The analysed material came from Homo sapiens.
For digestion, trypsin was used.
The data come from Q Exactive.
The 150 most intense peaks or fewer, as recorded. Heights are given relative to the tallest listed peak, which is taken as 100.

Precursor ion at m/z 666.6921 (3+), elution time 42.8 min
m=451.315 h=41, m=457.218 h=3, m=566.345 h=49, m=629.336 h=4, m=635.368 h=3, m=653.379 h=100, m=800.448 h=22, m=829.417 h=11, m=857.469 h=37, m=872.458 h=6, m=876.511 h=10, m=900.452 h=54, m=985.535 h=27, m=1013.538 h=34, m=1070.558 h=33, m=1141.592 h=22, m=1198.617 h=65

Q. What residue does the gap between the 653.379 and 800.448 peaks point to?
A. They sit 147.069 apart, and that matches phenylalanine (F) (residue mass 147.068).

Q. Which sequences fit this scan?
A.
1. TSNVAREAALGAGFSDK(+304.21) [0.99]

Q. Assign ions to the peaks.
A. y1 +K(+304.21) (451.315), y2 +D (566.345), y3 +S (653.379), y4 +F (800.448), y5 +G (857.469), y7 +GA (985.535), b6 (629.336), b8 +EA (829.417), b9 +A (900.452), b10 +L (1013.538), b11 +G (1070.558), b12 +A (1141.592), b13 +G (1198.617), y3-H2O (635.368), a9 (872.458)

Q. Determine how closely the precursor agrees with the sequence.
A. The m/z should be 666.6907 in theory, so the error is +2.1 ppm.

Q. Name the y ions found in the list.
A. y1, y2, y3, y4, y5 and y7.

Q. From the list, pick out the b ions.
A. b6, b8, b9, b10, b11, b12 and b13.